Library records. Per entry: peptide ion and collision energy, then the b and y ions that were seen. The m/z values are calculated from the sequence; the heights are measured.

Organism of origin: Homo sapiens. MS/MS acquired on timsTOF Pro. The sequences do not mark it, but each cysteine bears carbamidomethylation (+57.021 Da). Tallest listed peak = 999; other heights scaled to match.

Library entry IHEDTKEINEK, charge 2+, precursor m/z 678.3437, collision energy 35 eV
251.15 (360) [b2]
380.19 (835) [b3]
390.20 (475) [y3]
495.22 (819) [b4]
503.28 (557) [y4]
596.27 (999) [b5]
632.32 (606) [y5]
760.42 (393) [y6]
853.41 (344) [b7]
861.47 (213) [y7]
966.49 (884) [b8]
976.49 (672) [y8]
1080.53 (737) [b9]
1105.54 (622) [y9]

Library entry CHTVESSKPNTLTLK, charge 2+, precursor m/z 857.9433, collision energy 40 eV
298.10 (777) [b2]
361.24 (703) [y3]
399.14 (999) [b3]
498.21 (740) [b4]
627.26 (204) [b5]
786.47 (759) [y7]
929.41 (888) [b8]
1001.60 (592) [y9]
1217.67 (462) [y11]

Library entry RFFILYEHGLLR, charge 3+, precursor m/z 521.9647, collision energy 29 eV
298.19 (676) [y5^2]
401.29 (970) [y3]
451.25 (539) [b3]
458.31 (999) [y4]
564.33 (245) [b4]
595.37 (725) [y5]
677.41 (588) [b5]
724.41 (705) [y6]
840.48 (118) [b6]
887.47 (460) [y7]
969.52 (225) [b7]
1000.56 (362) [y8]

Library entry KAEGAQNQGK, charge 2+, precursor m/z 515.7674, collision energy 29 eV
332.19 (200) [y3]
386.20 (348) [b4]
446.24 (326) [y4]
457.24 (999) [b5]
574.29 (518) [y5]
585.30 (200) [b6]
645.33 (311) [y6]
699.34 (333) [b7]
702.35 (340) [y7]
827.40 (259) [b8]
831.40 (170) [y8]
884.42 (155) [b9]
902.43 (392) [y9]

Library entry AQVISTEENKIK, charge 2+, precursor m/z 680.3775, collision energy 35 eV
499.29 (913) [b5]
600.34 (551) [b6]
631.38 (620) [y5]
729.38 (999) [b7]
760.42 (672) [y6]
861.47 (500) [y7]
1100.56 (431) [b10]